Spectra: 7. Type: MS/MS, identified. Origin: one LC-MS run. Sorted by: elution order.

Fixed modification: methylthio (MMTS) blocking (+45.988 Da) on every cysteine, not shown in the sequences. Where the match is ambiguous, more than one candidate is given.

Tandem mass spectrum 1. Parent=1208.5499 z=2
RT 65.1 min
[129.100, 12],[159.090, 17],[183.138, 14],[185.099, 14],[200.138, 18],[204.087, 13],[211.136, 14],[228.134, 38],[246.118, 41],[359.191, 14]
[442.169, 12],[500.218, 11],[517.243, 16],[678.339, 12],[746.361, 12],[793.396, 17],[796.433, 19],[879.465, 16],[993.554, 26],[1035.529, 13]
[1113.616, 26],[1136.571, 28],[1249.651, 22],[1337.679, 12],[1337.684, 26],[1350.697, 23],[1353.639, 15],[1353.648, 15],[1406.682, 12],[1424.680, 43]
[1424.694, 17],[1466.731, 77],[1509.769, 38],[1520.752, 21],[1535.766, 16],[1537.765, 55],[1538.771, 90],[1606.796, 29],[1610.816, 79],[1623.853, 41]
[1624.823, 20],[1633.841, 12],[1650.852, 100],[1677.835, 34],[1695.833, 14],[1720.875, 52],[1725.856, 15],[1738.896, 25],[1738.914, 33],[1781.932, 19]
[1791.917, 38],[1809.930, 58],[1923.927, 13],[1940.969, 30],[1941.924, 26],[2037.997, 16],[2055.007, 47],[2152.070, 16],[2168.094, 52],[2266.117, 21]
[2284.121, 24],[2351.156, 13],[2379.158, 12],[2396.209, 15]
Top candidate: EDGWTTDPYTLTEINGNLYGR as its M+1 isotope (90%)
Order not shown by the fragments: E1-T6, P8-Y9, E13-I14, N15-R21
Marked peaks:
[129.100, 12] = ?,[159.090, 17] = immonium W,[183.138, 14] = ?,[185.099, 14] = ?,[200.138, 18] = ?,[204.087, 13] = ?,[211.136, 14] = ?,[228.134, 38] = ?,[246.118, 41] = ?,[359.191, 14] = ?
[442.169, 12] = ?,[500.218, 11] = ?,[517.243, 16] = ?,[678.339, 12] = ?,[746.361, 12] = ?,[793.396, 17] = y7,[796.433, 19] = ?,[879.465, 16] = ?,[993.554, 26] = ?,[1035.529, 13] = y9
[1113.616, 26] = ?,[1136.571, 28] = y10,[1249.651, 22] = y11,[1337.679, 12] = ?,[1337.684, 26] = ?,[1350.697, 23] = y12,[1353.639, 15] = ?,[1353.648, 15] = ?,[1406.682, 12] = ?,[1424.680, 43] = ?
[1424.694, 17] = ?,[1466.731, 77] = ?,[1509.769, 38] = ?,[1520.752, 21] = ?,[1535.766, 16] = ?,[1537.765, 55] = ?,[1538.771, 90] = ?,[1606.796, 29] = ?,[1610.816, 79] = y14,[1623.853, 41] = ?
[1624.823, 20] = ?,[1633.841, 12] = ?,[1650.852, 100] = ?,[1677.835, 34] = ?,[1695.833, 14] = ?,[1720.875, 52] = ?,[1725.856, 15] = y15,[1738.896, 25] = ?,[1738.914, 33] = ?,[1781.932, 19] = ?
[1791.917, 38] = ?,[1809.930, 58] = ?,[1923.927, 13] = ?,[1940.969, 30] = ?,[1941.924, 26] = ?,[2037.997, 16] = ?,[2055.007, 47] = ?,[2152.070, 16] = ?,[2168.094, 52] = ?,[2266.117, 21] = ?
[2284.121, 24] = ?,[2351.156, 13] = ?,[2379.158, 12] = ?,[2396.209, 15] = ?

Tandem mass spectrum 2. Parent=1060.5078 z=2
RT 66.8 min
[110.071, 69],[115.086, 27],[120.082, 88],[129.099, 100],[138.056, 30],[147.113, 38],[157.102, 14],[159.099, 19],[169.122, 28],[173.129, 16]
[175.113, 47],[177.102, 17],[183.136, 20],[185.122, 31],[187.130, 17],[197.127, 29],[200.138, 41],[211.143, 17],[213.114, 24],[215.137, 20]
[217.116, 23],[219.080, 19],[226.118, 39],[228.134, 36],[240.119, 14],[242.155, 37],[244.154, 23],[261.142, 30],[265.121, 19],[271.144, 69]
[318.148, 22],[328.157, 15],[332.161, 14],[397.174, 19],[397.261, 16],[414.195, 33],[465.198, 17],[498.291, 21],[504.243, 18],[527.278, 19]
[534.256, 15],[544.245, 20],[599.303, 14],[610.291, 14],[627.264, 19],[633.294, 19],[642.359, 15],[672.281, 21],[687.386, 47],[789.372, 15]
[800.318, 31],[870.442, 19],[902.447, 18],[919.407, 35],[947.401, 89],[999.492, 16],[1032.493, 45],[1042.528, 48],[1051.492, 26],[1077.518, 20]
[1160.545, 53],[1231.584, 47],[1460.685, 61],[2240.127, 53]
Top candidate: NIADLMTQAGVEEIEGGENK as its M+2 isotope (90%)
Protein: Heat shock factor-binding protein 1 (AOXY_G16855, A0AAD8D4L6)
Order not shown by the fragments: N1-I2, A3-D4, T7-Q8, G10-E15, G16-N19
Marked peaks:
[110.071, 69] = ?,[115.086, 27] = ?,[120.082, 88] = ?,[129.099, 100] = ?,[138.056, 30] = ?,[147.113, 38] = y1,[157.102, 14] = ?,[159.099, 19] = ?,[169.122, 28] = ?,[173.129, 16] = ?
[175.113, 47] = ?,[177.102, 17] = ?,[183.136, 20] = ?,[185.122, 31] = ?,[187.130, 17] = ?,[197.127, 29] = ?,[200.138, 41] = a2,[211.143, 17] = ?,[213.114, 24] = ?,[215.137, 20] = ?
[217.116, 23] = ?,[219.080, 19] = ?,[226.118, 39] = ?,[228.134, 36] = b2,[240.119, 14] = ?,[242.155, 37] = ?,[244.154, 23] = ?,[261.142, 30] = ?,[265.121, 19] = ?,[271.144, 69] = ?
[318.148, 22] = ?,[328.157, 15] = ?,[332.161, 14] = ?,[397.174, 19] = b4-NH3,[397.261, 16] = ?,[414.195, 33] = b4,[465.198, 17] = ?,[498.291, 21] = ?,[504.243, 18] = y5,[527.278, 19] = b5
[534.256, 15] = ?,[544.245, 20] = ?,[599.303, 14] = ?,[610.291, 14] = ?,[627.264, 19] = ?,[633.294, 19] = ?,[642.359, 15] = ?,[672.281, 21] = ?,[687.386, 47] = ?,[789.372, 15] = ?
[800.318, 31] = ?,[870.442, 19] = ?,[902.447, 18] = ?,[919.407, 35] = ?,[947.401, 89] = ?,[999.492, 16] = ?,[1032.493, 45] = ?,[1042.528, 48] = ?,[1051.492, 26] = ?,[1077.518, 20] = ?
[1160.545, 53] = y11,[1231.584, 47] = y12,[1460.685, 61] = y14,[2240.127, 53] = ?

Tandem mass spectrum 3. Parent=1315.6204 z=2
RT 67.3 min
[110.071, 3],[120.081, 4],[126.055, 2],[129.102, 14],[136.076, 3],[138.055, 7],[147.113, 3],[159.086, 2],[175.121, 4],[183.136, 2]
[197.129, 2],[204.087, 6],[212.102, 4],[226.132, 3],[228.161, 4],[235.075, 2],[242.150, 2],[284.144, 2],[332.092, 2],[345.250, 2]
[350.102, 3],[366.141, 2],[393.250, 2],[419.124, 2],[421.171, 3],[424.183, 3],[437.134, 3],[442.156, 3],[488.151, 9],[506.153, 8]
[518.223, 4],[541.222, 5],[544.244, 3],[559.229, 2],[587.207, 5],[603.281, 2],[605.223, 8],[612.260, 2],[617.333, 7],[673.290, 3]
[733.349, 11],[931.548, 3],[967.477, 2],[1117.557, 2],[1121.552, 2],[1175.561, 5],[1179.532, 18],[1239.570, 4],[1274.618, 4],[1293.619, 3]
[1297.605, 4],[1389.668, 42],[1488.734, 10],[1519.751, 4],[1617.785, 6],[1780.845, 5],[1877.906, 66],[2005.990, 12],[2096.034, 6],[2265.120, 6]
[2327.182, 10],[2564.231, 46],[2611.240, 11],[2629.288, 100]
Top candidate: DSM(+15.99)SSVKPYEVPIPYADVVNPCR as its M+2 isotope (99%)
Protein: Dipeptidase (EOD39_3077, A0A444TWH6)
Order not shown by the fragments: D1-M3, S5-V6, P8-Y9, P12-I13, P14-A16, V18-N20, P21-C22
Marked peaks:
[110.071, 3] = ?,[120.081, 4] = ?,[126.055, 2] = ?,[129.102, 14] = ?,[136.076, 3] = immonium Y,[138.055, 7] = ?,[147.113, 3] = ?,[159.086, 2] = ?,[175.121, 4] = y1,[183.136, 2] = ?
[197.129, 2] = internal-VP,[204.087, 6] = ?,[212.102, 4] = internal-NP,[226.132, 3] = ?,[228.161, 4] = ?,[235.075, 2] = internal-SM(+15.99),[242.150, 2] = ?,[284.144, 2] = ?,[332.092, 2] = b3-H2O,[345.250, 2] = ?
[350.102, 3] = b3,[366.141, 2] = ?,[393.250, 2] = ?,[419.124, 2] = b4-H2O,[421.171, 3] = y3,[424.183, 3] = ?,[437.134, 3] = b4,[442.156, 3] = ?,[488.151, 9] = ?,[506.153, 8] = b5-H2O
[518.223, 4] = ?,[541.222, 5] = ?,[544.244, 3] = ?,[559.229, 2] = ?,[587.207, 5] = ?,[603.281, 2] = ?,[605.223, 8] = b6-H2O,[612.260, 2] = ?,[617.333, 7] = ?,[673.290, 3] = ?
[733.349, 11] = y6,[931.548, 3] = ?,[967.477, 2] = ?,[1117.557, 2] = ?,[1121.552, 2] = ?,[1175.561, 5] = b11-CH4SO,[1179.532, 18] = y10,[1239.570, 4] = b11,[1274.618, 4] = y11-H2O,[1293.619, 3] = ?
[1297.605, 4] = ?,[1389.668, 42] = y12,[1488.734, 10] = y13,[1519.751, 4] = ?,[1617.785, 6] = y14,[1780.845, 5] = b16,[1877.906, 66] = y16,[2005.990, 12] = y17,[2096.034, 6] = ?,[2265.120, 6] = ?
[2327.182, 10] = ?,[2564.231, 46] = ?,[2611.240, 11] = ?,[2629.288, 100] = ?

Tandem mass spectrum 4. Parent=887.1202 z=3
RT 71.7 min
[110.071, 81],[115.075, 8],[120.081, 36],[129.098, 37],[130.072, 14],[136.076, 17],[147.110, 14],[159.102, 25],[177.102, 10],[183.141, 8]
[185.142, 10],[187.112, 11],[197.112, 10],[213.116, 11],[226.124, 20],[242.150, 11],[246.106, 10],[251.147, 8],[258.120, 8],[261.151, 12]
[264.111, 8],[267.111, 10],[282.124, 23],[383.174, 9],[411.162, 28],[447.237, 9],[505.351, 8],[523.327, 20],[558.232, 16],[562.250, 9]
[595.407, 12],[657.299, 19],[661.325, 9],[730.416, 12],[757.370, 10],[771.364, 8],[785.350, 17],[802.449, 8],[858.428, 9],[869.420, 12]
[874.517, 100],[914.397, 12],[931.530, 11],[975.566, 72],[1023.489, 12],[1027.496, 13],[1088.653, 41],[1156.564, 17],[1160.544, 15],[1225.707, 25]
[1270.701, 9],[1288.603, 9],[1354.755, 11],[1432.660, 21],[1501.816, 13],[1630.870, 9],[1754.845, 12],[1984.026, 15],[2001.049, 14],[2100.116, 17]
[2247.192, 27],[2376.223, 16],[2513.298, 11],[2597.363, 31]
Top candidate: GSHEFVQEIEFEHLTPGSVIVFR as its M+2 isotope (99%)
Order not shown by the fragments: G1-S2, P16-R23
Marked peaks:
[110.071, 81] = immonium H,[115.075, 8] = ?,[120.081, 36] = immonium F,[129.098, 37] = ?,[130.072, 14] = ?,[136.076, 17] = ?,[147.110, 14] = ?,[159.102, 25] = ?,[177.102, 10] = ?,[183.141, 8] = ?
[185.142, 10] = ?,[187.112, 11] = ?,[197.112, 10] = ?,[213.116, 11] = ?,[226.124, 20] = ?,[242.150, 11] = ?,[246.106, 10] = ?,[251.147, 8] = ?,[258.120, 8] = ?,[261.151, 12] = ?
[264.111, 8] = b3-H2O,[267.111, 10] = internal-HE,[282.124, 23] = b3,[383.174, 9] = ?,[411.162, 28] = b4,[447.237, 9] = ?,[505.351, 8] = ?,[523.327, 20] = ?,[558.232, 16] = b5,[562.250, 9] = ?
[595.407, 12] = ?,[657.299, 19] = b6,[661.325, 9] = ?,[730.416, 12] = ?,[757.370, 10] = a7,[771.364, 8] = ?,[785.350, 17] = b7,[802.449, 8] = ?,[858.428, 9] = ?,[869.420, 12] = ?
[874.517, 100] = y8,[914.397, 12] = b8,[931.530, 11] = ?,[975.566, 72] = y9,[1023.489, 12] = ?,[1027.496, 13] = b9,[1088.653, 41] = y10,[1156.564, 17] = ?,[1160.544, 15] = ?,[1225.707, 25] = y11
[1270.701, 9] = ?,[1288.603, 9] = ?,[1354.755, 11] = y12,[1432.660, 21] = b12,[1501.816, 13] = y13,[1630.870, 9] = y14,[1754.845, 12] = ?,[1984.026, 15] = y17-NH3,[2001.049, 14] = y17,[2100.116, 17] = y18
[2247.192, 27] = y19,[2376.223, 16] = y20,[2513.298, 11] = y21,[2597.363, 31] = ?

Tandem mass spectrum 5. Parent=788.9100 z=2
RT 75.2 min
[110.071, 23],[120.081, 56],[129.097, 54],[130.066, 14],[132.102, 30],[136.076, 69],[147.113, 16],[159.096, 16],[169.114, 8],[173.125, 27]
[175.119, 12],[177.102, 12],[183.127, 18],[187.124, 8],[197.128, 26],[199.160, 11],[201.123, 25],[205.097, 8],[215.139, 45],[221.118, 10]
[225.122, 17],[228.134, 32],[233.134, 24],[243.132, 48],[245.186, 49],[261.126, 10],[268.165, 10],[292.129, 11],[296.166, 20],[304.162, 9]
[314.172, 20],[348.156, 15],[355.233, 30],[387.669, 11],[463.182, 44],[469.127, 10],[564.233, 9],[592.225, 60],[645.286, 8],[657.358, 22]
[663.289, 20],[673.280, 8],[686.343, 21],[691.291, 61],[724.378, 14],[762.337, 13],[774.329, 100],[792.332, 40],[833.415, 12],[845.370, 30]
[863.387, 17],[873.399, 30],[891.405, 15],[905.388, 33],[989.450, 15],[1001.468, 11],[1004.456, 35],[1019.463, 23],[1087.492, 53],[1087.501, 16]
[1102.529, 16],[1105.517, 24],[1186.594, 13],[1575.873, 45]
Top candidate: ELAPYSDEVTVQIL (99%)
Protein: Apolipoprotein A-I (EOD39_20374, A0A444UVN0)
Order not shown by the fragments: E1-L2, P4-E8, T10-Q12
Marked peaks:
[110.071, 23] = ?,[120.081, 56] = ?,[129.097, 54] = ?,[130.066, 14] = ?,[132.102, 30] = y1,[136.076, 69] = immonium Y,[147.113, 16] = ?,[159.096, 16] = ?,[169.114, 8] = ?,[173.125, 27] = ?
[175.119, 12] = ?,[177.102, 12] = ?,[183.127, 18] = ?,[187.124, 8] = ?,[197.128, 26] = ?,[199.160, 11] = ?,[201.123, 25] = ?,[205.097, 8] = ?,[215.139, 45] = a2,[221.118, 10] = ?
[225.122, 17] = b2-H2O,[228.134, 32] = ?,[233.134, 24] = ?,[243.132, 48] = b2,[245.186, 49] = y2,[261.126, 10] = ?,[268.165, 10] = ?,[292.129, 11] = ?,[296.166, 20] = ?,[304.162, 9] = ?
[314.172, 20] = b3,[348.156, 15] = internal-PYS,[355.233, 30] = y3-H2O,[387.669, 11] = ?,[463.182, 44] = internal-PYSD,[469.127, 10] = ?,[564.233, 9] = ?,[592.225, 60] = internal-PYSDE,[645.286, 8] = ?,[657.358, 22] = ?
[663.289, 20] = ?,[673.280, 8] = ?,[686.343, 21] = ?,[691.291, 61] = internal-PYSDEV,[724.378, 14] = ?,[762.337, 13] = ?,[774.329, 100] = ?,[792.332, 40] = ?,[833.415, 12] = ?,[845.370, 30] = ?
[863.387, 17] = ?,[873.399, 30] = ?,[891.405, 15] = ?,[905.388, 33] = b8,[989.450, 15] = ?,[1001.468, 11] = ?,[1004.456, 35] = b9,[1019.463, 23] = ?,[1087.492, 53] = b10-H2O,[1087.501, 16] = ?
[1102.529, 16] = ?,[1105.517, 24] = ?,[1186.594, 13] = ?,[1575.873, 45] = ?

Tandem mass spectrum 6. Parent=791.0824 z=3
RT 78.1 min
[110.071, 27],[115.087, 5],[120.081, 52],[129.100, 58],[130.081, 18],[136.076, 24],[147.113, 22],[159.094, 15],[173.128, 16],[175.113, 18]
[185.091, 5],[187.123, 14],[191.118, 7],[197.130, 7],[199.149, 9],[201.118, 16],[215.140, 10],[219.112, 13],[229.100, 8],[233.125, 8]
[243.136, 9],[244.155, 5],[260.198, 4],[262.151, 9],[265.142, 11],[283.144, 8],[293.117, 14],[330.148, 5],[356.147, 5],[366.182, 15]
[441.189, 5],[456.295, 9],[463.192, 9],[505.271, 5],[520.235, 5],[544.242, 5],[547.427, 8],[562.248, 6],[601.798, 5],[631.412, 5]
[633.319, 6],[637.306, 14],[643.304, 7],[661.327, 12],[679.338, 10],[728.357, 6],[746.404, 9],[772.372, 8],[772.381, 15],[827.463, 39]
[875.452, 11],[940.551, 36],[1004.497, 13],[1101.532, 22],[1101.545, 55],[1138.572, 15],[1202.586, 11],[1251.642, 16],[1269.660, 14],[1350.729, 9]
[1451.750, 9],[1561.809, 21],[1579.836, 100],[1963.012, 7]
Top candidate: IIRDSLELPMTPEELLEESR as its M+1 isotope (99%)
Protein: Pseudouridine-5'-phosphatase (PUDP, A0AAD8LMZ8)
Order not shown by the fragments: I1-E7, P9-M10, S19-R20
Marked peaks:
[110.071, 27] = ?,[115.087, 5] = ?,[120.081, 52] = ?,[129.100, 58] = ?,[130.081, 18] = ?,[136.076, 24] = ?,[147.113, 22] = ?,[159.094, 15] = ?,[173.128, 16] = ?,[175.113, 18] = ?
[185.091, 5] = ?,[187.123, 14] = ?,[191.118, 7] = ?,[197.130, 7] = ?,[199.149, 9] = ?,[201.118, 16] = ?,[215.140, 10] = ?,[219.112, 13] = ?,[229.100, 8] = ?,[233.125, 8] = ?
[243.136, 9] = ?,[244.155, 5] = ?,[260.198, 4] = ?,[262.151, 9] = y2,[265.142, 11] = ?,[283.144, 8] = ?,[293.117, 14] = ?,[330.148, 5] = internal-PMT,[356.147, 5] = internal-PEE,[366.182, 15] = ?
[441.189, 5] = ?,[456.295, 9] = ?,[463.192, 9] = ?,[505.271, 5] = ?,[520.235, 5] = y4,[544.242, 5] = ?,[547.427, 8] = ?,[562.248, 6] = ?,[601.798, 5] = y10(2+),[631.412, 5] = ?
[633.319, 6] = y5,[637.306, 14] = ?,[643.304, 7] = ?,[661.327, 12] = ?,[679.338, 10] = ?,[728.357, 6] = ?,[746.404, 9] = y6,[772.372, 8] = ?,[772.381, 15] = y13(2+),[827.463, 39] = b7
[875.452, 11] = y7,[940.551, 36] = b8,[1004.497, 13] = y8,[1101.532, 22] = ?,[1101.545, 55] = y9,[1138.572, 15] = ?,[1202.586, 11] = y10,[1251.642, 16] = ?,[1269.660, 14] = ?,[1350.729, 9] = ?
[1451.750, 9] = ?,[1561.809, 21] = ?,[1579.836, 100] = ?,[1963.012, 7] = b17-NH3

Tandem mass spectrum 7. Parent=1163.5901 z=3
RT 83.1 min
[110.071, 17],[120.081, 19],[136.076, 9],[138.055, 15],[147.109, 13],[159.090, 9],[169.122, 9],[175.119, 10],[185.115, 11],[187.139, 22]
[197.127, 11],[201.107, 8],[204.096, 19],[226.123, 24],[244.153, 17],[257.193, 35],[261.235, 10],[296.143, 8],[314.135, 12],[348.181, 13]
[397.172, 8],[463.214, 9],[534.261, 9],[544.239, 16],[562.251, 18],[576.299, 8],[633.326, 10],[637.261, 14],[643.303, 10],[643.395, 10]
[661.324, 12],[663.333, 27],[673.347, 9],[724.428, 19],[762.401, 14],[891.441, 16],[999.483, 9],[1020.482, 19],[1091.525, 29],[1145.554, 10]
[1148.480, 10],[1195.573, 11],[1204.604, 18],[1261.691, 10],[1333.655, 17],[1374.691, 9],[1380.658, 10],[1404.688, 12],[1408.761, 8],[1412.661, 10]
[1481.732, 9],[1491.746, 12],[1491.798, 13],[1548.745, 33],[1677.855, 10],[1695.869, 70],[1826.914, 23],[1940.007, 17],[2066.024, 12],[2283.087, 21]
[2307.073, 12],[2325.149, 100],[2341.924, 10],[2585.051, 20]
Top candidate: TIGTKPVAHIDQFTADMLGSAELAEEVSLDGSGK as its M+1 isotope (99%)
Order not shown by the fragments: T1-Q12, T14-D16, G19-S20, D30-K34
Marked peaks:
[110.071, 17] = immonium H,[120.081, 19] = immonium F,[136.076, 9] = ?,[138.055, 15] = ?,[147.109, 13] = ?,[159.090, 9] = ?,[169.122, 9] = ?,[175.119, 10] = ?,[185.115, 11] = ?,[187.139, 22] = ?
[197.127, 11] = b2-H2O,[201.107, 8] = ?,[204.096, 19] = ?,[226.123, 24] = ?,[244.153, 17] = ?,[257.193, 35] = ?,[261.235, 10] = ?,[296.143, 8] = ?,[314.135, 12] = ?,[348.181, 13] = ?
[397.172, 8] = ?,[463.214, 9] = y5,[534.261, 9] = ?,[544.239, 16] = ?,[562.251, 18] = ?,[576.299, 8] = y6,[633.326, 10] = ?,[637.261, 14] = ?,[643.303, 10] = ?,[643.395, 10] = ?
[661.324, 12] = ?,[663.333, 27] = y7,[673.347, 9] = ?,[724.428, 19] = ?,[762.401, 14] = y8,[891.441, 16] = y9,[999.483, 9] = ?,[1020.482, 19] = y10,[1091.525, 29] = y11,[1145.554, 10] = ?
[1148.480, 10] = ?,[1195.573, 11] = ?,[1204.604, 18] = y12,[1261.691, 10] = b12,[1333.655, 17] = y13,[1374.691, 9] = ?,[1380.658, 10] = ?,[1404.688, 12] = y14,[1408.761, 8] = b13,[1412.661, 10] = ?
[1481.732, 9] = ?,[1491.746, 12] = ?,[1491.798, 13] = b14-H2O,[1548.745, 33] = y16,[1677.855, 10] = b16-H2O,[1695.869, 70] = b16,[1826.914, 23] = b17,[1940.007, 17] = b18,[2066.024, 12] = b20-H2O,[2283.087, 21] = ?
[2307.073, 12] = ?,[2325.149, 100] = ?,[2341.924, 10] = ?,[2585.051, 20] = ?

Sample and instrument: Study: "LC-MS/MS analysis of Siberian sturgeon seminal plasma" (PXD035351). Source species: Acipenser baerii. Sample conditions: material: seminal plasma; treatment: LH-RH injection. Protease used: trypsin. Acquisition instrument: Orbitrap Exploris 480.